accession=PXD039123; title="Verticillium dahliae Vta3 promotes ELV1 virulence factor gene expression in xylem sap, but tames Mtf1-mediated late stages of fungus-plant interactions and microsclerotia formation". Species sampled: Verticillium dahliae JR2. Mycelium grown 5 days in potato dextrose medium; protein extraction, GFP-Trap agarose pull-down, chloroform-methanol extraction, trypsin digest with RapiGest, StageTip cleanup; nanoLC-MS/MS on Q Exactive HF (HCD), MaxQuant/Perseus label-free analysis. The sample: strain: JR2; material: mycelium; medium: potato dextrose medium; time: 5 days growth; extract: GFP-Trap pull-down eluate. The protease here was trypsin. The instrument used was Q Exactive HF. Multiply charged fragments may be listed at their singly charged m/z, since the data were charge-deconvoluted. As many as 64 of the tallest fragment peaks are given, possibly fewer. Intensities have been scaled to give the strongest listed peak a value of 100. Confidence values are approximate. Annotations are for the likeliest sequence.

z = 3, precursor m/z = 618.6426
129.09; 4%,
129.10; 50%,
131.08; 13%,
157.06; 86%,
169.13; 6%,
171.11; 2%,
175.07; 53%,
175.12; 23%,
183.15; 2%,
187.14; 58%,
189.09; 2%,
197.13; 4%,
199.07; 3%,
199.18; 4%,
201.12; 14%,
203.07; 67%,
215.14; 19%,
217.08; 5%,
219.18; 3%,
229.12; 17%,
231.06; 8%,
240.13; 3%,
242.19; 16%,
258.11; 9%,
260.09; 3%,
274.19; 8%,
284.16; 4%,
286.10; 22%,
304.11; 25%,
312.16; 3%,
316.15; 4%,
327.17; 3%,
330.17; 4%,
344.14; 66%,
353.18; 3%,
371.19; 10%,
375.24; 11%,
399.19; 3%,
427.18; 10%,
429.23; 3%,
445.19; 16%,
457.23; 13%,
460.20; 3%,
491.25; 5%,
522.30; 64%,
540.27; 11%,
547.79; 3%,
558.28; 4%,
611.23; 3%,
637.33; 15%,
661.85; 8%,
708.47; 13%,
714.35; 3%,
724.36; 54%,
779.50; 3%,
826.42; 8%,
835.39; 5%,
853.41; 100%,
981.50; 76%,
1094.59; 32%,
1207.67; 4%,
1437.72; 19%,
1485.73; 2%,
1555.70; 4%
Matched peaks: 175.12 = y1 +R; 274.19 = y2 +V; 375.24 = y3 +T; 522.30 = y4 +F; 637.33 = y5 +D; 724.36 = y6 +S; 853.41 = y7 +E; 981.50 = y8 +K; 491.25 = y8++; 1094.59 = y9 +L; 547.79 = y9++; 1207.67 = y10 +L; 661.85 = y11++ +D; 1437.72 = y12 +D; 826.42 = y14++ +TL; 203.07 = b2 +SD; 304.11 = b3 +T; 835.39 = y7-H2O; 286.10 = b3-H2O; 399.19 = b4-H2O; 175.07 = a2; 187.14 = internal TL-CO; 189.09 = internal DT-CO; 197.13 = internal TL-H2O; 199.07 = internal DT-H2O; 201.12 = internal TV; 215.14 = internal TL; 217.08 = internal DT; 229.12 = internal LD; 231.06 = internal DD; 242.19 = internal LK; 312.16 = internal DTL-H2O; 330.17 = internal DTL; 344.14 = internal LDD; 445.19 = internal DTLD; 457.23 = internal LDDL; 460.20 = internal KESD
Possible sequences: {"SDTLDDLLKESDFTVR": "very high, 99%"}
Modified residues: none
Calculated monoisotopic mass: 1852.9054 Da
Precursor mass error: +0.3 ppm
Bond coverage: 14 of 15
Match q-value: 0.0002
Protein match: Vacuolar protein sorting-associated protein 1 (BJF96_g1301, A0A2J8E7X3)
Residues: 773-788
Organism: Verticillium dahliae
Order not shown by the fragments: S1-D2